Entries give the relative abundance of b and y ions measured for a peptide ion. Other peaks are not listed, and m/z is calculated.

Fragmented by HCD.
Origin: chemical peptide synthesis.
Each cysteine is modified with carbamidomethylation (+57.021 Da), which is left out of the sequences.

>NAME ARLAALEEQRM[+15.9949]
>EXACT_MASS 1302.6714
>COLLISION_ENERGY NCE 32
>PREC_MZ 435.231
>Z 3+
| No. | M/Z | Abund | assignment |
| ----- | ----- | ----- | ----- |
| 1 | 166.053 | 0.04 | y1+ |
| 2 | 206.637 | 0.01 | b4++ |
| 3 | 225.610 | 0.01 | y3++ |
| 4 | 228.146 | 0.02 | b2+ |
| 5 | 242.156 | 0.01 | b5++ |
| 6 | 290.131 | 0.01 | y4++ |
| 7 | 298.698 | 0.01 | b6++ |
| 8 | 322.154 | 0.09 | y2+ |
| 9 | 341.230 | 0.04 | b3+ |
| 10 | 354.653 | 0.01 | y5++ |
| 11 | 363.219 | 0.01 | b7++ |
| 12 | 411.195 | 0.01 | y6++ |
| 13 | 412.267 | 0.17 | b4+ |
| 14 | 450.213 | 0.22 | y3+ |
| 15 | 483.304 | 1.00 | b5+ |
| 16 | 569.820 | 0.01 | b10++ |
| 17 | 579.255 | 0.25 | y4+ |
| 18 | 596.388 | 0.32 | b6+ |
| 19 | 708.298 | 0.14 | y5+ |
| 20 | 725.430 | 0.09 | b7+ |
| 21 | 821.382 | 0.01 | y6+ |
| 22 | 854.473 | 0.01 | b8+ |

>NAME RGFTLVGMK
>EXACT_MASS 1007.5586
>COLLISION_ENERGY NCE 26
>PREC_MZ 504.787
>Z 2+
| No. | M/Z | Abund | assignment |
| ----- | ----- | ----- | ----- |
| 1 | 147.113 | 0.65 | y1+ |
| 2 | 278.153 | 0.20 | y2+ |
| 3 | 335.175 | 0.47 | y3+ |
| 4 | 337.703 | 0.10 | b6++ |
| 5 | 366.214 | 0.13 | b7++ |
| 6 | 434.243 | 0.17 | y4+ |
| 7 | 462.246 | 0.09 | b4+ |
| 8 | 575.330 | 0.28 | b5+ |
| 9 | 674.398 | 0.55 | b6+ |
| 10 | 731.420 | 1.00 | b7+ |
| 11 | 852.465 | 0.09 | y8+ |
| 12 | 862.460 | 0.88 | b8+ |

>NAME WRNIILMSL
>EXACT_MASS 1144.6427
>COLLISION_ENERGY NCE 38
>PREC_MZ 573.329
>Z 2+
| No. | M/Z | Abund | assignment |
| ----- | ----- | ----- | ----- |
| 1 | 132.102 | 0.65 | y1+ |
| 2 | 219.134 | 0.91 | y2+ |
| 3 | 457.231 | 0.19 | b3+ |
| 4 | 570.315 | 0.44 | b4+ |
| 5 | 683.399 | 1.00 | b5+ |
| 6 | 796.483 | 0.89 | b6+ |
| 7 | 927.523 | 0.24 | b7+ |

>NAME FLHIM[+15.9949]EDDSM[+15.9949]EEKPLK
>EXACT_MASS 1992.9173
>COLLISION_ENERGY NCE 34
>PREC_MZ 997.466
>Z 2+
| No. | M/Z | Abund | assignment |
| ----- | ----- | ----- | ----- |
| 1 | 147.113 | 0.12 | y1+ |
| 2 | 260.197 | 0.10 | y2+ |
| 3 | 357.250 | 0.56 | y3+ |
| 4 | 398.219 | 1.00 | b3+ |
| 5 | 485.345 | 0.14 | y4+ |
| 6 | 511.303 | 0.16 | b4+ |
| 7 | 614.387 | 0.06 | y5+ |
| 8 | 787.381 | 0.04 | b6+ |
| 9 | 867.390 | 0.06 | y14++ |
| 10 | 867.871 | 0.08 | b14++ |
| 11 | 977.497 | 0.05 | y8+ |
| 12 | 1017.435 | 0.06 | b8+ |
| 13 | 1336.594 | 0.04 | y11+ |
| 14 | 1483.629 | 0.05 | y12+ |
| 15 | 1509.587 | 0.04 | b12+ |

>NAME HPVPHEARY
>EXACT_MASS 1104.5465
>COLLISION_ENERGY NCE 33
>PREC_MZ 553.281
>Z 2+
| No. | M/Z | Abund | assignment |
| ----- | ----- | ----- | ----- |
| 1 | 235.119 | 0.43 | b2+ |
| 2 | 334.187 | 0.16 | b3+ |
| 3 | 338.164 | 0.06 | y5++ |
| 4 | 386.690 | 0.62 | y6++ |
| 5 | 409.219 | 0.14 | y3+ |
| 6 | 462.744 | 0.16 | b8++ |
| 7 | 484.751 | 0.14 | y8++ |
| 8 | 538.262 | 0.09 | y4+ |
| 9 | 675.321 | 0.07 | y5+ |
| 10 | 772.374 | 1.00 | y6+ |
| 11 | 871.442 | 0.23 | y7+ |
| 12 | 968.495 | 0.71 | y8+ |

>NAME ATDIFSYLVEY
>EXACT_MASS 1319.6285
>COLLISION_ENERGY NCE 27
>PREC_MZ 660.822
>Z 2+
| No. | M/Z | Abund | assignment |
| ----- | ----- | ----- | ----- |
| 1 | 173.092 | 0.09 | b2+ |
| 2 | 182.081 | 1.00 | y1+ |
| 3 | 288.119 | 0.25 | b3+ |
| 4 | 311.124 | 0.37 | y2+ |
| 5 | 401.203 | 0.21 | b4+ |
| 6 | 410.192 | 0.15 | y3+ |
| 7 | 523.276 | 0.09 | y4+ |
| 8 | 548.271 | 0.17 | b5+ |
| 9 | 635.304 | 0.09 | b6+ |
| 10 | 686.340 | 0.08 | y5+ |
| 11 | 773.372 | 0.06 | y6+ |
| 12 | 798.367 | 0.27 | b7+ |
| 13 | 911.451 | 0.36 | b8+ |
| 14 | 920.440 | 0.05 | y7+ |
| 15 | 1010.519 | 0.21 | b9+ |
| 16 | 1139.562 | 0.11 | b10+ |

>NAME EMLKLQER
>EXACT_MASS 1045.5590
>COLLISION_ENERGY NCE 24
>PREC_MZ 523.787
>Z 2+
| No. | M/Z | Abund | assignment |
| ----- | ----- | ----- | ----- |
| 1 | 175.119 | 0.19 | y1+ |
| 2 | 261.090 | 0.51 | b2+ |
| 3 | 304.162 | 0.09 | y2+ |
| 4 | 337.203 | 0.20 | y5++ |
| 5 | 374.174 | 0.13 | b3+ |
| 6 | 393.745 | 0.70 | y6++ |
| 7 | 432.220 | 0.36 | y3+ |
| 8 | 459.265 | 0.42 | y7++ |
| 9 | 502.269 | 0.05 | b4+ |
| 10 | 545.304 | 1.00 | y4+ |
| 11 | 615.353 | 0.07 | b5+ |
| 12 | 673.399 | 0.62 | y5+ |
| 13 | 743.412 | 0.02 | b6+ |
| 14 | 786.483 | 0.44 | y6+ |
| 15 | 872.455 | 0.05 | b7+ |
| 16 | 917.524 | 0.01 | y7+ |

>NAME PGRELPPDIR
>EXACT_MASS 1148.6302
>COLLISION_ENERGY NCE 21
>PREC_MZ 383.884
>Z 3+
| No. | M/Z | Abund | assignment |
| ----- | ----- | ----- | ----- |
| 1 | 155.081 | 0.01 | b2+ |
| 2 | 175.119 | 0.06 | y1+ |
| 3 | 220.616 | 0.07 | b4++ |
| 4 | 250.645 | 0.04 | y4++ |
| 5 | 277.158 | 0.44 | b5++ |
| 6 | 288.203 | 0.83 | y2+ |
| 7 | 299.171 | 0.65 | y5++ |
| 8 | 325.685 | 1.00 | b6++ |
| 9 | 374.211 | 0.08 | b7++ |
| 10 | 403.230 | 0.13 | y3+ |
| 11 | 431.725 | 0.45 | b8++ |
| 12 | 440.225 | 0.09 | b4+ |
| 13 | 500.283 | 0.98 | y4+ |
| 14 | 526.796 | 0.17 | y9++ |
| 15 | 553.309 | 0.75 | b5+ |
| 16 | 597.336 | 0.30 | y5+ |
| 17 | 650.362 | 0.01 | b6+ |

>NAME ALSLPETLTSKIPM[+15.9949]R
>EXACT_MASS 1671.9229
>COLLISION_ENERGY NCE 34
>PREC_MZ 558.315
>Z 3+
| No. | M/Z | Abund | assignment |
| ----- | ----- | ----- | ----- |
| 1 | 175.119 | 0.08 | y1+ |
| 2 | 185.128 | 0.34 | b2+ |
| 3 | 272.160 | 0.22 | b3+ |
| 4 | 419.207 | 0.29 | y3+ |
| 5 | 424.737 | 0.03 | y7++ |
| 6 | 481.279 | 0.02 | y8++ |
| 7 | 531.802 | 0.13 | y9++ |
| 8 | 532.291 | 0.15 | y4+ |
| 9 | 596.324 | 0.05 | y10++ |
| 10 | 644.850 | 1.00 | y11++ |
| 11 | 660.386 | 0.07 | y5+ |
| 12 | 676.395 | 0.01 | b13++ |
| 13 | 701.392 | 0.07 | y12++ |
| 14 | 744.908 | 0.16 | y13++ |
| 15 | 747.418 | 0.13 | y6+ |
| 16 | 749.913 | 0.01 | b14++ |
| 17 | 848.466 | 0.19 | y7+ |
| 18 | 961.550 | 0.06 | y8+ |
| 19 | 1062.598 | 0.07 | y9+ |
| 20 | 1191.640 | 0.03 | y10+ |
| 21 | 1288.693 | 0.05 | y11+ |